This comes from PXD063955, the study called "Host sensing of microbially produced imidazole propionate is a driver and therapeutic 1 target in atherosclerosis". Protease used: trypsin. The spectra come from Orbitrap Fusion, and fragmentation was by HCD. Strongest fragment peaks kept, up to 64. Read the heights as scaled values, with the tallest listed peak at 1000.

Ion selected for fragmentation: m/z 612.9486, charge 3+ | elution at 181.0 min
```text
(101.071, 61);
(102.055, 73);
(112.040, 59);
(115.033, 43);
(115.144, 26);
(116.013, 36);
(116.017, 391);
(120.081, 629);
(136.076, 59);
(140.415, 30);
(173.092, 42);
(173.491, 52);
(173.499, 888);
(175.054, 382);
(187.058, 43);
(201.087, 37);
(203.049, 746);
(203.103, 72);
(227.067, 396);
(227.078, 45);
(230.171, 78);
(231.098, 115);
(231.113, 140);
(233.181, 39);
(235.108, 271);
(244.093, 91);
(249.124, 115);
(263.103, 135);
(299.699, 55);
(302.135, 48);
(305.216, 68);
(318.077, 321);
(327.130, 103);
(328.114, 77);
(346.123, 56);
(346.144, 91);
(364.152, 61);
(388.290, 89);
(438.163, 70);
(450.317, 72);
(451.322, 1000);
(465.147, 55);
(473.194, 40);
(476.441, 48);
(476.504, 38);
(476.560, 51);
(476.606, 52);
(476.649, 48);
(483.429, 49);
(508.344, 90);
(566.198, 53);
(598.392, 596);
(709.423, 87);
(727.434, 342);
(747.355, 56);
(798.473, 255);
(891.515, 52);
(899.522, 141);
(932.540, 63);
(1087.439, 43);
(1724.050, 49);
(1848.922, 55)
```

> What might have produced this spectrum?
1. (+42.01)-C(+57.02)DFTEDQTAEFK(+304.21) - 99%

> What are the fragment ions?
101.071,immonium Q
102.055,immonium E
120.081,immonium F
173.092,int(TA)
175.054,a1
201.087,int(AE)
203.049,b1
203.103,int(TE-CO)
231.098,int(TE)
231.113,int(FT-H2O)
235.108,int(DF-CO)
244.093,int(DQ)
249.124,int(FT)
263.103,int(DF)
299.699,y2²⁺
302.135,int(TAE)
305.216,cleaved tag
318.077,b2
346.144,int(DFT-H2O)
364.152,int(DFT)
451.322,y1
465.147,b3
566.198,b4
598.392,y2
709.423,y3-H2O
727.434,y3
798.473,y4
899.522,y5

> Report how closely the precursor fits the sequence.
The calculated m/z equals 612.9476; accordingly, the error equals +1.7 ppm.

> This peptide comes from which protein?
Myosin light polypeptide 6 (Myl6, Q60605), residues 2 to 13.

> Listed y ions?
y1, y2, y3, y4 and y5.